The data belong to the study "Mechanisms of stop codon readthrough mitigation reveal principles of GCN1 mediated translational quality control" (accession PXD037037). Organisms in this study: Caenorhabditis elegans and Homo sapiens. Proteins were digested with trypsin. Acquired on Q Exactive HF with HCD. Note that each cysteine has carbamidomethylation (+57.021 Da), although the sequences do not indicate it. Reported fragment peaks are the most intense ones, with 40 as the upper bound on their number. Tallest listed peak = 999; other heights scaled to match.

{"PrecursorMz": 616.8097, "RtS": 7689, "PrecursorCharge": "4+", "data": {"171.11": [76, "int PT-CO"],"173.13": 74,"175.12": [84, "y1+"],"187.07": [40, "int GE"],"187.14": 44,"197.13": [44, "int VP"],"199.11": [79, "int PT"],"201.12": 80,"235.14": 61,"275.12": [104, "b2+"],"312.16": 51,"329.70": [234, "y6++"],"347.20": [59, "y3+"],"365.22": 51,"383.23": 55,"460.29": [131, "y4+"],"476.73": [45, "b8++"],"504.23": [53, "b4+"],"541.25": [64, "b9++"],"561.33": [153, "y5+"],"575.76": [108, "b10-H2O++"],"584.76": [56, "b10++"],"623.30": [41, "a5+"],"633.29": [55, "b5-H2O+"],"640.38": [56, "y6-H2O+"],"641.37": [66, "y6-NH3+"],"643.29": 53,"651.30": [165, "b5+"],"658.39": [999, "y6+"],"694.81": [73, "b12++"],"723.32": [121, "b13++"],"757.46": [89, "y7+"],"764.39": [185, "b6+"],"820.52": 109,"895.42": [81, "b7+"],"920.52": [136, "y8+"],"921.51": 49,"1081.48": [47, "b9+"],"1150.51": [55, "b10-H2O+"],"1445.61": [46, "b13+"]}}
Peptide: HHQTFIMGESYGGVYVPTLTAR
Confidence in the match: very high
Other possibilities: none close
Modifications: none
Elemental formula: C111H166N30O32S
Monoisotopic mass: 2463.2005 Da
Share of listed intensity explained: 85%
Cleavages seen: 17 of 21
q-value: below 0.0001
Source protein: Serine carboxypeptidase ctsa-1.1 (ctsa-1.1, P52717)
Protein positions: 153-174